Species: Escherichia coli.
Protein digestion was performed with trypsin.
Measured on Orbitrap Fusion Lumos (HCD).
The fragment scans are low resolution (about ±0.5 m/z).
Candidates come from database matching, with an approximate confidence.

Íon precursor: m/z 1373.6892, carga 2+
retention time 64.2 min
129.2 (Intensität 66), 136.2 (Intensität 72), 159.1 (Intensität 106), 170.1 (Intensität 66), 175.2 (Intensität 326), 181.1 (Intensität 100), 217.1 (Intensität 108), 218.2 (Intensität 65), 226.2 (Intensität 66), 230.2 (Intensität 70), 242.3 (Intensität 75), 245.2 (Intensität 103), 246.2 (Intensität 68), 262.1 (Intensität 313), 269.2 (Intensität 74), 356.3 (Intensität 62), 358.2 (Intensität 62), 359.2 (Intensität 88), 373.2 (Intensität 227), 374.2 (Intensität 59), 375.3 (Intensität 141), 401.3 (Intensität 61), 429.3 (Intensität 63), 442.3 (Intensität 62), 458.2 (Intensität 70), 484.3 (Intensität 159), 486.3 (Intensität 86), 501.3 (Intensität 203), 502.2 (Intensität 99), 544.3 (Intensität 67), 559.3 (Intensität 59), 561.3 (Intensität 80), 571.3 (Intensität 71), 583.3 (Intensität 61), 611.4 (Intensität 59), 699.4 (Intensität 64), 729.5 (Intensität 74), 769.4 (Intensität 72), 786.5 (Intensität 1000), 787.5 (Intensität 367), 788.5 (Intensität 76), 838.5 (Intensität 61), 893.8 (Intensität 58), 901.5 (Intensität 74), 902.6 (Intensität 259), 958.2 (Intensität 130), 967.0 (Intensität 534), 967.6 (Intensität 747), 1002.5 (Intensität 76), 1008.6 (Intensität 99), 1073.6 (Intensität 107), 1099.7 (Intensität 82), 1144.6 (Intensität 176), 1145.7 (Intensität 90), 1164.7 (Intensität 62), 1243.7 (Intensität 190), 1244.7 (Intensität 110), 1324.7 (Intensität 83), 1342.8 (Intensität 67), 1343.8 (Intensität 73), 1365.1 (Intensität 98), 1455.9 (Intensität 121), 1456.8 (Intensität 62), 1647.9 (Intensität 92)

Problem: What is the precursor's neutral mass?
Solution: 2745.364 Da, i.e. (m/z − 1.00728) × 2.

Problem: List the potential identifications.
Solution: MLQLNVDERPLIC(cam)GVGLGGYWAER
Probability correct: 0.99
Other possibilities: none close

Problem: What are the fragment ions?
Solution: 175.2 is y1; 375.3 is y3; 561.3 is y4; 838.5 is y7; 1008.6 is y9; 1164.7 is y11; 1324.7 is y12; 1647.9 is y15; 902.6 is y16(2+); 967.0 is y17(2+); 245.2 is b2; 373.2 is b3; 486.3 is b4; 699.4 is b6; 1099.7 is b9; 358.2 is y3-17; 544.3 is y4-17; 958.2 is y17-18(2+); 356.3 is b3-17; 583.3 is b5-17; 217.1 is a2; 786.5 is a7; 136.2 is Y immonium; 159.1 is W immonium; 374.2 is b3 iso1

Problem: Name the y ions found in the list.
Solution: y1, y3, y4, y7, y9, y11, y12, y15, y16 and y17.

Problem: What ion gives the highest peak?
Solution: That's a7 at m/z 786.5, in other words the first 7 residues (MLQLNVD), charge 1+, minus CO.